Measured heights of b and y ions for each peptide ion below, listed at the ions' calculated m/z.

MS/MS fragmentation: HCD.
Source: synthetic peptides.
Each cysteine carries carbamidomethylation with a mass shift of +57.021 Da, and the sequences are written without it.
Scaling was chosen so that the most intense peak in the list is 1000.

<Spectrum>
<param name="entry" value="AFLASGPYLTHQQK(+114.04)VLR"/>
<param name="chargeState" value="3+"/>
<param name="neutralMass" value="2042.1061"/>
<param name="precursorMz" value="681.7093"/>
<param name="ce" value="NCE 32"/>
<mzs>175.119 219.113 288.203 332.197 387.271 403.234 490.266 511.796 562.320 618.862 629.409 700.394 748.920 757.468 777.431 820.947 856.466 885.526 913.008 1022.585 1123.633 1236.717 1399.781 1496.833</mzs>
<intensities>160 750 60 320 70 60 50 90 120 140 70 90 520 150 580 990 1000 290 540 420 510 130 60 20</intensities>
<ann>"y1" "b2" "y2" "b3" "y3" "b4" "b5" "y7(2+)" "y8(2+)" "y9(2+)" "y4" "y10(2+)" "y11(2+)" "y5" "y12(2+)" "y13(2+)" "y14(2+)" "y6" "y15(2+)" "y7" "y8" "y9" "y10" "y11"</ann>
</Spectrum>

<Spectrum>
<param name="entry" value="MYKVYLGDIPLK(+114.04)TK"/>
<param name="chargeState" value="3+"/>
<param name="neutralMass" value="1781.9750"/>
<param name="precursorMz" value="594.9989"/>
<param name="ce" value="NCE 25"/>
<mzs>248.160 295.111 350.721 407.263 423.206 485.739 490.298 522.274 542.281 603.382 685.338 700.435 744.943 798.422 813.519 826.475 855.443 970.470 985.568 1083.554</mzs>
<intensities>20 30 790 40 10 200 80 30 40 90 30 1000 40 40 20 50 20 440 30 130</intensities>
<ann>"y2" "b2" "y5(2+)" "y6(2+)" "b3" "b8(2+)" "y3" "b4" "b9(2+)" "y4" "b5" "y5" "y12(2+)" "b6" "y6" "y13(2+)" "b7" "b8" "y8" "b9"</ann>
</Spectrum>

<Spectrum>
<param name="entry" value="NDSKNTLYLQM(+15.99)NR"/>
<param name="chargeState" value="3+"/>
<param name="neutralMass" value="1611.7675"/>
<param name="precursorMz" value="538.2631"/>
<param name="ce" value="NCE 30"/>
<mzs>175.119 230.077 282.632 289.162 330.651 339.174 387.193 420.705 436.197 445.204 468.725 477.247 559.247 564.256 648.840 660.295 677.340 692.356 749.870 773.379 840.403 936.442 953.487 1049.526 1054.535 1168.578</mzs>
<intensities>110 150 60 110 110 200 40 110 340 40 20 20 60 1000 20 600 790 90 40 380 790 200 30 20 20 30</intensities>
<ann>"y1" "b2" "y4(2+)" "y2" "b6(2+)" "y5(2+)" "b7(2+)" "y6(2+)" "y3" "b4" "b8(2+)" "y7(2+)" "b5" "y4" "y10(2+)" "b6" "y5" "y11(2+)" "y12(2+)" "b7" "y6" "b8" "y7" "b9" "y8" "y9"</ann>
</Spectrum>

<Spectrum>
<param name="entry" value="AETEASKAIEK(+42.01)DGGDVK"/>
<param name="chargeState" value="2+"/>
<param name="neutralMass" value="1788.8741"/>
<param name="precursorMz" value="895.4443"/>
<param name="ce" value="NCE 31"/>
<mzs>147.113 201.087 246.181 302.135 431.177 475.251 502.214 590.278 680.359 717.341 744.881 760.384 788.378 795.404 889.426 901.463 1002.510 1030.505 1073.547 1201.642 1288.674 1315.638 1359.711 1544.708</mzs>
<intensities>260 330 830 460 100 680 150 150 140 80 160 430 350 560 530 350 500 140 1000 490 790 290 240 400</intensities>
<ann>"y1" "b2" "y2" "b3" "b4" "y5" "b5" "y6" "y13(2+)" "b7" "y14(2+)" "y7" "b8" "y15(2+)" "y8" "b9" "y9" "b10" "y10" "y11" "y12" "b12" "y13" "b15"</ann>
</Spectrum>

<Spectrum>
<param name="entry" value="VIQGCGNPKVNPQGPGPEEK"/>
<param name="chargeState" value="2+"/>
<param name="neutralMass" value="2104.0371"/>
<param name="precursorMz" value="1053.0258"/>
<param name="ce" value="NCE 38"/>
<mzs>147.113 213.160 276.155 341.218 398.240 502.251 558.270 559.272 615.292 656.325 688.862 713.346 729.335 841.405 882.920 938.458 954.483 1052.501 1053.551 1151.569 1167.594 1279.664 1376.717</mzs>
<intensities>20 170 110 60 30 320 30 150 40 620 40 960 160 50 50 1000 40 460 270 150 170 50 280</intensities>
<ann>"y1" "b2" "y2" "b3" "b4" "y4" "b5" "y5" "b6" "y6" "y13(2+)" "y7" "b7" "y8" "y17(2+)" "y9" "b9" "y10" "b10" "y11" "b11" "y12" "y13"</ann>
</Spectrum>

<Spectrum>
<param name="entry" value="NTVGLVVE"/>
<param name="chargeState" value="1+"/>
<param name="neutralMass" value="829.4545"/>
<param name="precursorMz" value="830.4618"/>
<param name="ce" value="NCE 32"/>
<mzs>148.060 216.098 247.129 315.166 346.197 372.188 485.272 584.340</mzs>
<intensities>70 630 290 290 90 1000 680 250</intensities>
<ann>"y1" "b2" "y2" "b3" "y3" "b4" "b5" "b6"</ann>
</Spectrum>

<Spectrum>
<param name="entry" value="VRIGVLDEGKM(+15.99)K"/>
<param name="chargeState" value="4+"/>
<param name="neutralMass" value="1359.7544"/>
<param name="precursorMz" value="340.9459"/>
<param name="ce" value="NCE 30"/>
<mzs>147.113 213.645 240.136 256.177 294.148 304.657 362.171 369.261 418.713 421.236 422.243 426.282 479.265 496.758 525.351 608.307 723.334 836.418</mzs>
<intensities>70 20 30 440 160 60 240 50 230 30 30 1000 200 10 200 150 260 30</intensities>
<ann>"y1" "b4(2+)" "y4(2+)" "b2" "y2" "y5(2+)" "y6(2+)" "b3" "y7(2+)" "y11(3+)" "y3" "b4" "y4" "y9(2+)" "b5" "y5" "y6" "y7"</ann>
</Spectrum>

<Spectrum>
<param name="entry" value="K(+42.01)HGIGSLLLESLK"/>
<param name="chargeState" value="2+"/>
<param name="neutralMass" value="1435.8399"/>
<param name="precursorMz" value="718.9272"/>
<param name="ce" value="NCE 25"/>
<mzs>147.113 260.197 308.172 347.229 365.193 424.753 476.271 478.277 481.295 535.299 545.816 589.332 633.874 702.440 735.415 815.524 848.499 902.556 959.577 961.583 1072.661 1090.625 1129.683 1177.658 1266.742 1290.742</mzs>
<intensities>80 40 980 140 120 10 80 260 50 50 50 100 540 50 40 30 90 50 390 80 120 100 1000 50 30 50</intensities>
<ann>"y1" "y2" "b2" "y3" "b3" "b8(2+)" "y4" "b4" "b9(2+)" "b5" "b10(2+)" "b11(2+)" "y12(2+)" "y6" "b7" "y7" "b8" "y8" "y9" "b9" "y10" "b10" "y11" "b11" "y12" "b12"</ann>
</Spectrum>